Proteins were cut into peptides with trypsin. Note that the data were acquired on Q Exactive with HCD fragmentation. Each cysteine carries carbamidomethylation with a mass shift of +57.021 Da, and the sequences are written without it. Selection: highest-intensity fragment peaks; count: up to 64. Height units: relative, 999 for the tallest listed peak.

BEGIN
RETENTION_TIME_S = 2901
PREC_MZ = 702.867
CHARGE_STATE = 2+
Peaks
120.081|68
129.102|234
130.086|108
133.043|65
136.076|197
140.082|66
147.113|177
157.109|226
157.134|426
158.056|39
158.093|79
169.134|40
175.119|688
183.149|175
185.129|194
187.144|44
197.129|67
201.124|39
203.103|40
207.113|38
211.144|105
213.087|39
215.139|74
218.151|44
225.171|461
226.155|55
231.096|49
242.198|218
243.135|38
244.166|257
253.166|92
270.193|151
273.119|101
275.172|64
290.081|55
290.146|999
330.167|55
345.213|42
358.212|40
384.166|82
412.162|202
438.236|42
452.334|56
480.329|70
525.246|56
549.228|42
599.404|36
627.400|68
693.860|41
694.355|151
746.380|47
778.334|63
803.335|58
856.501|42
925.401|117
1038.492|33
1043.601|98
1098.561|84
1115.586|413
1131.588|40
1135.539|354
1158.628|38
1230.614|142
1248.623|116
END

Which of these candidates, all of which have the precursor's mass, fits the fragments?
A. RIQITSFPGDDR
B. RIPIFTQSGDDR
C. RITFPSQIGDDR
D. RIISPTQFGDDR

RIPIFTQSGDDR (B).

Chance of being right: 99%
Assigned peaks:
y1 175.119
y2 290.146
y5 549.228
y7 778.334
y8 925.401
y9 1038.492
y10 1135.539
y11 1248.623
b2 270.193
b4 480.329
b5 627.400
b7 856.501
b10 1115.586
b11 1230.614
y1-H2O 157.109
y1-NH3 158.093
y2-NH3 273.119
b2-NH3 253.166
b10-NH3 1098.561
a2 242.198
a4 452.334
a5 599.404
precursor-H2O^2 693.860
precursor-NH3^2 694.355
internal IP-CO 183.149
internal IP 211.144
internal PIF 358.212
imm F 120.081